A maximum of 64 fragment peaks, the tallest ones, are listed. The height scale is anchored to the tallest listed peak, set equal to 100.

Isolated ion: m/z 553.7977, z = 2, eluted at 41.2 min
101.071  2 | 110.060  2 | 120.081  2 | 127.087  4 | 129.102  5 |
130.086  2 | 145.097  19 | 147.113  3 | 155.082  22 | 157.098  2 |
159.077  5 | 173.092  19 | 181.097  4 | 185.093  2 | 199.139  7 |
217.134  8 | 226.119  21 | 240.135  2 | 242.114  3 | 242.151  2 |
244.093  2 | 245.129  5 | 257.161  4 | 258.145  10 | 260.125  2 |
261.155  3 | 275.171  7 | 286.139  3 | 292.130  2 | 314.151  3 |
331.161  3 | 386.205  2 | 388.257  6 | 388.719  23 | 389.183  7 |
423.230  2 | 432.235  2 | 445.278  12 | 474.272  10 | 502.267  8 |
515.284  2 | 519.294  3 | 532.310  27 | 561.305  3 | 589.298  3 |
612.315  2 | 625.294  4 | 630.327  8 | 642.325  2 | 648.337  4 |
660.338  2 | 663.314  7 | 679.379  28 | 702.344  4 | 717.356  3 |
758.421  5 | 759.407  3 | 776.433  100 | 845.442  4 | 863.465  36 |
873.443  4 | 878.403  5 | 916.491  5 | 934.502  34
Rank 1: ATASPFSGLQK - 99%
Calculated monoisotopic mass: 1105.5768 Da | Error: +3.7 ppm | Measured neutral mass: 1105.581 Da
Fragment annotation: 776.43: y7, 863.47: y8, 934.50: y9, 679.38: y6, 532.31: y5, 388.72: y7++, 155.08: b2-H2O, 226.12: b3-H2O, 173.09: b2, 145.10: a2, 445.28: y4, 258.15: y2-NH3, 502.27: int(PFSGL), 217.13: int(PF-CO), 630.33: int(PFSGLQ), 275.17: y2, 389.18: int(PFSG), 388.26: y3, 159.08: int(AS), 245.13: int(PF), 129.10: y1-H2O, 758.42: y7-H2O, 916.49: y9-H2O, 257.16: y2-H2O, 242.11: int(TAS-H2O), 147.11: y1, 759.41: y7-NH3, 331.16: b4, 101.07: imm. Q, 386.21: int(SGLQ), 185.09: int(SP), 120.08: imm. F, 423.23: y8-H2O++, 260.13: int(TAS), 157.10: int(SP-CO), 130.09: y1-NH3, 292.13: int(FSG), 242.15: int(LQ), 515.28: y5-NH3, 432.24: y8++

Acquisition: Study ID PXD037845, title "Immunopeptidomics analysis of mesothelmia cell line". Sampled organism(s): Homo sapiens. Prep note: protease digestion skipped. Analysis was carried out on Orbitrap Fusion.